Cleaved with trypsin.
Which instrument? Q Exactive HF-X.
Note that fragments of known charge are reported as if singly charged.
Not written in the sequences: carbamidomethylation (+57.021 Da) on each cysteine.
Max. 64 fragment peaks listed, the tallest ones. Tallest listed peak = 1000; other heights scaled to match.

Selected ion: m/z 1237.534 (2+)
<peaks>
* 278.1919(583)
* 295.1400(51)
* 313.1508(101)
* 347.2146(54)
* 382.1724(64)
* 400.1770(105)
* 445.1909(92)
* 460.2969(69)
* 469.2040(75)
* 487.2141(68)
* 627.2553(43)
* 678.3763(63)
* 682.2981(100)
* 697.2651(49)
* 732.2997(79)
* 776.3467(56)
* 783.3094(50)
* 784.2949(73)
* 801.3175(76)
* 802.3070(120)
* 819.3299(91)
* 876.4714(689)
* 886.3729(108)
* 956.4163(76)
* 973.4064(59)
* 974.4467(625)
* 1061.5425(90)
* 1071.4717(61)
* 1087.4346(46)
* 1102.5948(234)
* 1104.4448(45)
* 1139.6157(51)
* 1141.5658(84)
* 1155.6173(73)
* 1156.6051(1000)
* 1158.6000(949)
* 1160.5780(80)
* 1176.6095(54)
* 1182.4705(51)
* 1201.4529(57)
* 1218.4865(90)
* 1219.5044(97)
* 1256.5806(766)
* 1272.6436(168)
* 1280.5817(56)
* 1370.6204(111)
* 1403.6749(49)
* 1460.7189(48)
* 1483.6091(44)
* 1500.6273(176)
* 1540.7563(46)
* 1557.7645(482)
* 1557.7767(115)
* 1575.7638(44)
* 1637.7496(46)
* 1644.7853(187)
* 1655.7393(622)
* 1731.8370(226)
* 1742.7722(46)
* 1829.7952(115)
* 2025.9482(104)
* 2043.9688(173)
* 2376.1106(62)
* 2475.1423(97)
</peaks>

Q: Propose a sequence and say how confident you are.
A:
- MNSPSQSSPGMNPGQPTSMLS(+79.97)PR(+6.02) (99%)

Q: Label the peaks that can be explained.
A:
278.19: y2
295.14: internal PSQ-H2O
313.15: internal PSQ
347.21: y3-H3PO4
445.19: y3
460.30: y4-H3PO4
487.21: internal PSQSS
627.26: b6-H2O
678.38: y6-H3PO4
697.27: internal PTSMLS(+79.97)
732.30: b7
776.35: y6
801.32: b8-H2O
802.31: b8-NH3
819.33: b8
876.47: y8-H3PO4
973.41: b10
974.45: y8
1061.54: y10-H3PO4
1071.47: y20++
1104.44: b11
1158.60: y11-H3PO4
1201.45: b12-NH3
1218.49: b12
1256.58: y11
1272.64: y12-H3PO4
1370.62: y12
1403.67: y13-H3PO4
1460.72: y14-H3PO4
1500.63: b15
1557.76: y15-H3PO4
1644.79: y16-H3PO4
1655.74: y15
1731.84: y17-H3PO4
1742.77: y16
1829.80: y17
2043.97: y20-H3PO4

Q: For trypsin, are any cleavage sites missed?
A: There are none.

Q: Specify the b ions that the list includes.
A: b7, b8, b10, b11, b12 and b15.

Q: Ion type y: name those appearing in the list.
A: y2, y3, y6, y8, y11, y12, y15, y16, y17 and y20.

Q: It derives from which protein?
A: Nuclear receptor coactivator 2 (NCOA2, Q15596), residues 467 to 489.